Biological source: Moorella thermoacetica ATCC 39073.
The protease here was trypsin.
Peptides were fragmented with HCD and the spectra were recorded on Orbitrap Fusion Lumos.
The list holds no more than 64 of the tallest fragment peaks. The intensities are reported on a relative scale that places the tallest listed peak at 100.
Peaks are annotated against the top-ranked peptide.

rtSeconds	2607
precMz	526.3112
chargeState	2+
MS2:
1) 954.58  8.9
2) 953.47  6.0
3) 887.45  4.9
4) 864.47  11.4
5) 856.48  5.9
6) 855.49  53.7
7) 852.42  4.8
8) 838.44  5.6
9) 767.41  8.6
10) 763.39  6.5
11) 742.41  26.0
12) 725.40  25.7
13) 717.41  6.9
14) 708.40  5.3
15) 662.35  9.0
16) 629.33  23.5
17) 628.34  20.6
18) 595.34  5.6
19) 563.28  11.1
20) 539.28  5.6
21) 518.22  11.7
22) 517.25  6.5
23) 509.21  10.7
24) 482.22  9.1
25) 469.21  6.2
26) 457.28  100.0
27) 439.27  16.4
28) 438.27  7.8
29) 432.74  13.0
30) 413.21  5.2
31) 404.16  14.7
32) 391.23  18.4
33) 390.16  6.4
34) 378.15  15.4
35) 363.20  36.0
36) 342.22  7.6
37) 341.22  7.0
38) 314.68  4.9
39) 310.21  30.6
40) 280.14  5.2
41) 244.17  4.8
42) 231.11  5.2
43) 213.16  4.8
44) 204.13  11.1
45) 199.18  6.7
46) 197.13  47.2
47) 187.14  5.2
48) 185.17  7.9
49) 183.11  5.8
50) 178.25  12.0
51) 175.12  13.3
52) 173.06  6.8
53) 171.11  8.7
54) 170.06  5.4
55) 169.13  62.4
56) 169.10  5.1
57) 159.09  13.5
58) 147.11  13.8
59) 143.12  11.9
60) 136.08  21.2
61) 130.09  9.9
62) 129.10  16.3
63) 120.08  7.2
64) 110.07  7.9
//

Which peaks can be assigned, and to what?
129.10,y1-H2O
130.09,y1-NH3
143.12,int(IG-CO)
147.11,y1
169.13,a2
171.11,int(IG)
173.06,int(GD)
185.17,int(VL-CO)
197.13,b2
204.13,y2
213.16,int(VL)
310.21,b3
457.28,y5
595.34,b6
629.33,y7
742.41,y8
855.49,y9

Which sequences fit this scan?
PVLIGDPGVGK (prob. 0.99)

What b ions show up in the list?
b2, b3 and b6.

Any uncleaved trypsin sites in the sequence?
Zero missed sites.

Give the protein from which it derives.
ATPases with chaperone activity, ATP-binding subunit (Moth_0162, Q2RM39), residues 235 to 245 (shared; other genes: 1).